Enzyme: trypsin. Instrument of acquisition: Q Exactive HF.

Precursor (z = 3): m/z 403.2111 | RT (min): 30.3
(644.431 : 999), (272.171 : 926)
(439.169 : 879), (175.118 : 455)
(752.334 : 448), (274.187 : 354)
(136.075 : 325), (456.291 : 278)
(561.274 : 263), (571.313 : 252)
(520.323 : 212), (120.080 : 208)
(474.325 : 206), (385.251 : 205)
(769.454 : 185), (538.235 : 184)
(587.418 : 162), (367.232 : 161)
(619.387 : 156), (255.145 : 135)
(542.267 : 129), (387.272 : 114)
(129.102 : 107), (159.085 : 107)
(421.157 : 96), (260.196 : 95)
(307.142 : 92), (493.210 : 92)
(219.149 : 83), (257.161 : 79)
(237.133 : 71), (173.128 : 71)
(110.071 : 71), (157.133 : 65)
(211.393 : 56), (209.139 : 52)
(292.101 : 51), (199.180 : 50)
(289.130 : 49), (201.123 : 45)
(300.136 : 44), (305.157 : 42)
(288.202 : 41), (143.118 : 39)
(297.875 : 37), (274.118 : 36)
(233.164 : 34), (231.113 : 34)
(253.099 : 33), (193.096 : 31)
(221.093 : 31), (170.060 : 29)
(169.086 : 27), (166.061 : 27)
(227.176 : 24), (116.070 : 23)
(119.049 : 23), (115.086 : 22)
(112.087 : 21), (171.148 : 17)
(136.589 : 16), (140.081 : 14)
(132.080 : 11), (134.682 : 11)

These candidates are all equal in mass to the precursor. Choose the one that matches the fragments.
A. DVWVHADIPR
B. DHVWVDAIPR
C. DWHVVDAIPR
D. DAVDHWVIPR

C, DWHVVDAIPR. The b and y ions that match come to 5 for A, 8 for B, 10 for C and 5 for D.

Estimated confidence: 99%
Labelled peaks:
  272.171 y2+
  439.169 b3+
  175.118 y1+
  752.334 b6+
  456.291 y4+
  571.313 y5+
  385.251 y3+
  769.454 y7+
  538.235 b4+
  255.145 y2-NH3+
  421.157 b3-H2O+
  237.133 int HV
  110.071 imm. H
  209.139 int HV-CO
  274.118 a2+
  112.087 imm. R-NH3
  136.589 y2++